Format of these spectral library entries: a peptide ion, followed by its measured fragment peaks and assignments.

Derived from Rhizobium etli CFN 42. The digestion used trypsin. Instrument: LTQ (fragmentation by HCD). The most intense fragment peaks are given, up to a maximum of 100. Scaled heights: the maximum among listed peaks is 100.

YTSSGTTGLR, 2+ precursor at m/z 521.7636
110.072 14
115.087 2
129.111 5
136.077 38 immonium Y
148.948 2
148.958 1
157.109 1 y1-18
157.134 3
158.093 3 y1-17
173.129 1
175.120 24 y1
178.264 19
179.050 1
192.103 24
195.088 1
197.141 1
199.182 1
202.087 1
207.114 1
223.157 7
227.104 1
229.131 6
230.082 1
237.125 44 a2
240.172 1
246.157 40
247.109 10 b2-18
251.152 14
265.120 18 b2
268.167 1
277.119 3
299.063 2
316.130 1
332.162 1
334.142 6 b3-18
337.187 1 y7-18^2
338.184 3
340.163 1
345.227 4 y3
364.235 1
375.203 1
380.702 5 y8-18^2
406.270 1
408.677 9
422.223 5
423.173 1
423.213 1
446.274 4 y4
457.250 1
458.276 3
472.248 1
487.231 1
489.269 5
490.234 1
490.301 10
503.751 1
504.261 3
505.244 6
508.291 4
512.753 1
547.323 5 y5
590.294 1
604.344 16 y6
645.349 1
673.369 1 y7-18
679.284 4
686.351 2
691.377 21 y7
729.446 9
740.359 1
742.384 1
745.395 1
751.299 3
757.436 1
760.401 6 y8-18
761.341 3
763.352 3
776.355 8
778.409 100 y8
778.494 1
785.420 3
793.367 1
793.447 10
810.372 1
816.348 3
824.358 1
842.536 1
843.438 1
861.446 1 y9-18
873.460 1
879.457 24 y9
889.441 4
906.531 5
Chance of being right: 99%

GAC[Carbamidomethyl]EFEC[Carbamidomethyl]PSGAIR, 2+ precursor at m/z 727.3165
120.082 2 immonium F
129.066 1 b2
129.111 1
129.614 1
131.082 3
133.044 9 immonium C(cam)
136.076 5
146.093 1
159.077 12
175.120 6 y1
178.267 4
183.150 28
187.072 3
198.088 2
199.072 2
211.145 29
227.104 5
228.172 2
260.125 2
261.103 2 a3
262.087 3
270.109 2
272.072 1
277.121 1
284.125 2
288.120 9
288.204 2 y2
289.098 9 b3
290.082 11
294.183 2
327.131 4
356.182 2
359.242 1 y3
367.164 1
369.216 1
374.209 15
385.174 5
390.147 2 a4
397.180 4
400.131 1 b4-18
405.179 1
406.163 1 int. EFE
416.264 2 y4
418.141 4 b4
430.242 2
437.151 5 int. C[Carbamidomethyl]EF
451.184 2
452.226 5
457.245 1
470.263 2
478.711 13
480.249 1
498.258 6
503.297 1 y5
520.190 1
532.280 1
537.214 2 a5
565.209 2 b5
566.193 2 int. C[Carbamidomethyl]EFE
581.270 13
583.780 23
600.349 30 y6
633.329 2
643.310 1
654.280 2 y11-18^2
661.322 5
694.252 2 b6
696.298 5
760.380 26 y7
776.326 1
793.351 100
871.413 3 y8-18
889.423 29 y8
956.415 64
1018.478 1 y9-18
1023.564 1
1036.492 32 y9
1069.499 12
1147.525 3 y10-18
1165.535 14 y10
1166.551 44
1325.567 1 y11
Chance of being right: 99%

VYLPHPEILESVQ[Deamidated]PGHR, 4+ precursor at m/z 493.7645
110.072 6 immonium H
120.082 6
129.111 11
136.076 35 immonium Y
159.114 4
166.062 2
169.134 10
175.120 15 y1
178.263 24
181.062 2
183.150 2
185.093 6
185.166 3
197.129 8
199.072 2 int. ES-18
199.182 3 int. IL-28
201.124 4 int. VQ[Deamidated]-28
213.088 6
215.140 2 int. EI-28
217.083 3 int. ES
227.176 3 int. IL
229.120 3 int. VQ[Deamidated]
233.631 30 y4^2
235.121 9 int. PH
235.145 28 a2
243.135 3 int. EI
249.161 7 int. YL-28
262.152 2
263.140 17 b2
270.182 3
277.156 3 int. YL
288.204 4
289.147 14
312.158 3
312.180 4 y2
314.136 4
321.169 4
340.189 2 int. PEI
348.206 3 int. LPH
369.201 12 y3
375.238 3
376.226 3 b3
379.212 2
380.707 4
422.217 3
430.244 2
435.238 2
449.225 4 y4-17
461.299 3
466.254 100 y4
473.286 2
484.286 5
488.322 8
499.774 4
525.320 2
564.281 5
574.299 5 int. PHPEI
577.287 7
582.321 3 int. PEILE
595.297 21 y5
601.406 7
610.341 3 b5
645.375 2
672.442 5
676.388 4
681.859 4 y12^2
687.384 10 int. PHPEIL
692.847 4
694.368 5 y6
725.472 4
745.443 2
759.410 3
760.404 4
773.491 12
781.400 10 y7
787.453 3
789.470 9
800.474 5
816.428 5
836.438 2 b7
850.447 4
885.451 5
888.522 12
903.460 5
910.446 6 y8
929.514 5
949.519 8 b8
963.535 4
984.531 2
998.537 8
1016.544 6
1062.600 4 b9
1092.576 4
1115.621 3
1161.599 5
1179.613 4
1191.651 6 b10
1260.667 9 b11-18
1278.680 5 b11
1362.716 3 y12
Chance of being right: 99%

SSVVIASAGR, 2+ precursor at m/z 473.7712
127.088 2
129.067 3
129.111 6
130.051 5
136.077 3
143.119 3
145.098 2
147.077 4 a2
155.082 27
157.062 3 b2-18
157.134 32
158.093 4 y1-17
159.077 2
159.114 2
171.150 8
173.093 21
175.072 9 b2
175.120 28 y1
178.258 4
178.268 4
183.077 23
183.150 2
185.129 25
185.166 5
187.145 2
197.130 13
199.145 7
201.088 10
201.124 2
203.067 2
213.161 3
215.114 2 y2-17
215.140 3
225.124 4
228.135 2
229.119 3
232.142 3 y2
242.150 2
243.135 2
246.158 14
254.152 2 int. IAS-18
256.130 58 b3-18
257.162 2
272.160 3 int. IAS
274.141 27 b3
274.189 80
284.125 6
286.153 2 y3-17
288.204 2
303.179 5 y3
312.121 13
330.131 4
340.151 3
345.214 6 a4
355.198 3 b4-18
361.184 2
369.215 2
372.189 2
373.210 19 b4
375.200 4
379.200 4
386.200 2
387.190 4
387.700 2
389.216 23
390.212 25 y4
395.206 5
403.232 2
407.709 4
420.653 2
446.238 20
461.249 72 y5
486.233 3
504.244 56
556.321 2 y6-18
559.323 20
574.334 100 y6
576.358 3
578.265 4
579.266 4
603.312 5
617.328 47
661.309 4
673.403 78 y7
674.349 12
689.445 2
692.350 3
728.360 15
743.372 2
746.371 30
761.383 77
771.363 2
772.471 13 y8
774.393 3
775.378 2
789.402 2
814.411 5
817.408 5
832.420 40
846.428 4
Chance of being right: 99%